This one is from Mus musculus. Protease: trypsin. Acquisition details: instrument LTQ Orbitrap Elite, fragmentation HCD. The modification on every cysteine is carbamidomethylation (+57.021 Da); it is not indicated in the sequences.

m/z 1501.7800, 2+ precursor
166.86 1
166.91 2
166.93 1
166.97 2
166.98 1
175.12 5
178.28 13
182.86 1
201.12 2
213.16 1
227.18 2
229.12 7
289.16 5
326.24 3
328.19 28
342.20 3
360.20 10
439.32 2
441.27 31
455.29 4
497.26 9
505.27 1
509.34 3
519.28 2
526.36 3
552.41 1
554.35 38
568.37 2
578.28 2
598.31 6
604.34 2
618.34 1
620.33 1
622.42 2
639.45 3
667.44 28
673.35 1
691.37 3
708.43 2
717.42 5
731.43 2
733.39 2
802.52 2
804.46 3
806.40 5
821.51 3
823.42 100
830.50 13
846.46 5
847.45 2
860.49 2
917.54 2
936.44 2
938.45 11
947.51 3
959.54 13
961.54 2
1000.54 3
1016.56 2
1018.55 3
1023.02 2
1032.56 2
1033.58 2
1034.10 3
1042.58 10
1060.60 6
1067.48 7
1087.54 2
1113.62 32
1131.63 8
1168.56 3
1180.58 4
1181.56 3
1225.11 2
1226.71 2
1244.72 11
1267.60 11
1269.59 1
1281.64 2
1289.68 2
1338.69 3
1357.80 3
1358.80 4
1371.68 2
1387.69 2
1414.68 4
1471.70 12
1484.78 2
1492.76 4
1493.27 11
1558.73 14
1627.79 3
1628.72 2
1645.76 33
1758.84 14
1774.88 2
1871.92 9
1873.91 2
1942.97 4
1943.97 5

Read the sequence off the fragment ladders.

The precursor's neutral mass is 3001.545 Da, given m/z 1501.7800 and charge 2+.

Reading the y ions from the C-terminus, with water plus a proton (19.018) as the start:
y1 175.12: +156.10 = R
y2 289.16: +114.04 = N
y3 360.20: +71.04 = A
y4 497.26: +137.06 = H
y5 598.31: +101.05 = T
y7 823.42: +225.11 = possibly P + Q (order not shown)
y8 938.45: +115.03 = D
y9 1067.48: +129.03 = E
y10 1180.58: +113.10 = L/I
y11 1267.60: +87.02 = S
y12 1414.68: +147.08 = F
y13 1471.70: +57.02 = G
y14 1558.73: +87.03 = S
y15 1645.76: +87.03 = S
y16 1758.84: +113.08 = L/I
y17 1871.92: +113.08 = L/I
y18 1942.97: +71.05 = A
Taking the last y ion from MH+ leaves 1059.58 = an unassigned stretch

b ladder (N-terminus first), start = proton (1.007):
b2 229.12: +228.11 = possibly D + L/I, or E + V, or M + P (order not shown)
b3 328.19: +99.07 = V
b4 441.27: +113.08 = L/I
b5 554.35: +113.08 = L/I
b6 667.44: +113.09 = L/I
b7 830.50: +163.06 = Y
b8 959.54: +129.04 = E
b9 1060.60: +101.06 = T
b10 1131.63: +71.03 = A
b11 1244.72: +113.09 = L/I
b12 1357.80: +113.08 = L/I

These steps get as far as <gap 228.11>VLLLYETALLSSGFSLED<gap 225.11>THANR, leaving the gaps open. Mass does not tell L from I, so L stands for either.

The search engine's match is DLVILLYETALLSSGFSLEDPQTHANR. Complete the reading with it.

228.11 Da is DL, whose residues add up to 228.111.
225.11 Da is PQ, whose residues add up to 225.111.
Peptide mass: 3001.540 Da (calculated).

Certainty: 0.99
Annotated peaks: 175.12 -> y1; 201.12 -> a2; 213.16 -> internal LV; 227.18 -> internal IL; 229.12 -> b2; 289.16 -> y2; 326.24 -> internal LVI; 328.19 -> b3; 360.20 -> y3; 439.32 -> internal LVIL; 441.27 -> b4; 497.26 -> y4; 519.28 -> internal LLYE; 526.36 -> a5; 554.35 -> b5; 598.31 -> y5; 639.45 -> a6; 667.44 -> b6; 806.40 -> y7-NH3; 823.42 -> y7; 830.50 -> b7; 938.45 -> y8; 959.54 -> b8; 1042.58 -> b9-H2O; 1060.60 -> b9; 1067.48 -> y9; 1113.62 -> b10-H2O; 1131.63 -> b10; 1168.56 -> y21 2+; 1180.58 -> y10; 1225.11 -> y22 2+; 1226.71 -> b11-H2O; 1244.72 -> b11; 1267.60 -> y11; 1281.64 -> y23 2+; 1357.80 -> b12; 1358.80 -> b12 isotope; 1414.68 -> y12; 1471.70 -> y13; 1492.76 -> p-H2O 2+; 1493.27 -> p-NH3 2+; 1558.73 -> y14; 1628.72 -> y15-NH3; 1645.76 -> y15; 1758.84 -> y16; 1871.92 -> y17; 1942.97 -> y18; 1943.97 -> y18 isotope